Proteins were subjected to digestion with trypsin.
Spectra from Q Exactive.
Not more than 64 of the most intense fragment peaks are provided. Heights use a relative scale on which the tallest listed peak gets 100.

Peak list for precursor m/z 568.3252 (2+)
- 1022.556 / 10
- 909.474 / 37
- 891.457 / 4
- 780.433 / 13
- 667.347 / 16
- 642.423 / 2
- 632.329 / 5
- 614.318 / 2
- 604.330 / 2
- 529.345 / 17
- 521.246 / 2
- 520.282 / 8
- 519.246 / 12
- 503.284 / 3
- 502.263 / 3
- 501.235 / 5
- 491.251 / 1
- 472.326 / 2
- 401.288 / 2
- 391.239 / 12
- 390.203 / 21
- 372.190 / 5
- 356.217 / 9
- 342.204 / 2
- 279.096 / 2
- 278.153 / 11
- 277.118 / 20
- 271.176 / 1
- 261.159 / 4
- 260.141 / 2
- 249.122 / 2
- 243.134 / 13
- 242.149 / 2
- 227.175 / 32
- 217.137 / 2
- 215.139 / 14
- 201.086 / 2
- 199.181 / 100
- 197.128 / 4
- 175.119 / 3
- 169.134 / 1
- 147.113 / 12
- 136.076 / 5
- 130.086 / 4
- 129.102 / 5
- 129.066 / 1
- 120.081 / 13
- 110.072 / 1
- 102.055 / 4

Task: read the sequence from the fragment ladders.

The precursor's neutral mass is 1134.636 Da, given m/z 568.3252 and charge 2+.

We read the y series from the C-terminus, starting from water plus a proton (19.018):
y1 147.113: +128.095 = K
y2 278.153: +131.040 = M
y3 391.239: +113.086 = L/I
y4 520.282: +129.043 = E
y5 667.347: +147.065 = F
y6 780.433: +113.086 = L/I
y7 909.474: +129.041 = E
y8 1022.556: +113.082 = L/I
Gap from the last y ion to MH+: 113.09 = L/I

b series, N-terminal residue first, counted from a proton (1.007):
b2 227.175: +226.168 = a gap consistent with L/I + L/I
b3 356.217: +129.042 = E

LLEIFELMK matches; calculated mass 1134.636 Da. Telling L from I takes more than these masses.

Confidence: near certain, 99%
Fragment matches:
147.113 → y1
278.153 → y2
391.239 → y3
520.282 → y4
667.347 → y5
780.433 → y6
909.474 → y7
1022.556 → y8
227.175 → b2
356.217 → b3
129.102 → y1-18
130.086 → y1-17
260.141 → y2-18
502.263 → y4-18
891.457 → y7-18
199.181 → a2
215.139 → LE-28 internal
243.134 → LE internal
249.122 → FE-28 internal
261.159 → IF internal
277.118 → FE internal
372.190 → EIF-18 internal
390.203 → EIF internal
503.284 → LEIF internal
519.246 → EIFE internal
521.246 → FELM internal
102.055 → E immonium
120.081 → F immonium